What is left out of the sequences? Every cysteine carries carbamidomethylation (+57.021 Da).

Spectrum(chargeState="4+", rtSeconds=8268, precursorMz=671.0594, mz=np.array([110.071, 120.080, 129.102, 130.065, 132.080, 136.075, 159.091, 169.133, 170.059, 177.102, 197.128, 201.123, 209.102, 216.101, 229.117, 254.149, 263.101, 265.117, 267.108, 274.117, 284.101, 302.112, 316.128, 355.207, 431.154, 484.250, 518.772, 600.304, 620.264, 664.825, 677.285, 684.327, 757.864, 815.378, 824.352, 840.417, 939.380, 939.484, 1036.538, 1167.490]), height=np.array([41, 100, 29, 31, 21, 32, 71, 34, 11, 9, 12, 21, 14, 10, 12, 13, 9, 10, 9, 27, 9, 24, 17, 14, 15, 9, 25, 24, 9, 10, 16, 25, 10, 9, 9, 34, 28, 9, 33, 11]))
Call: KN(+0.98)NFDGFDLDWEYPVGVAEEHAK [toss-up]; else KNN(+0.98)FDGFDLDWEYPVGVAEEHAK [toss-up]
Fragment annotation, assuming the first:
Imm-H 110.071
Imm-F 120.080
y(1)-H2O 129.102
Imm-Y 136.075
Imm-W 159.091
internal-PV-CO 169.133
internal-PV 197.128
y(2)-NH3 201.123
internal-HA 209.102
internal-DL 229.117
internal-PVG 254.149
internal-FD 263.101
internal-EH 267.108
internal-DW-CO 274.117
internal-DW 302.112
internal-WE 316.128
y(3) 355.207
internal-DWE 431.154
y(4) 484.250
y(10)²⁺ 518.772
y(11)²⁺ 600.304
b(5) 620.264
y(12)²⁺ 664.825
b(6) 677.285
y(6) 684.327
y(13)²⁺ 757.864
y(14)²⁺ 815.378
b(7) 824.352
y(8) 840.417
b(8) 939.380
y(9) 939.484
y(10) 1036.538
b(10) 1167.490

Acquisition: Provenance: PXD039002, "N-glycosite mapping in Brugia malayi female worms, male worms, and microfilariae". The sample material stems from Brugia malayi. Experimental condition: material: microfilariae; time: microfilariae; treatment: PNGase F deglycosylation in 18O water; extract: total tryptic peptides (no enrichment). Enzymatic digestion was performed using trypsin. Peptides were fragmented with HCD and the spectra were recorded on Q Exactive.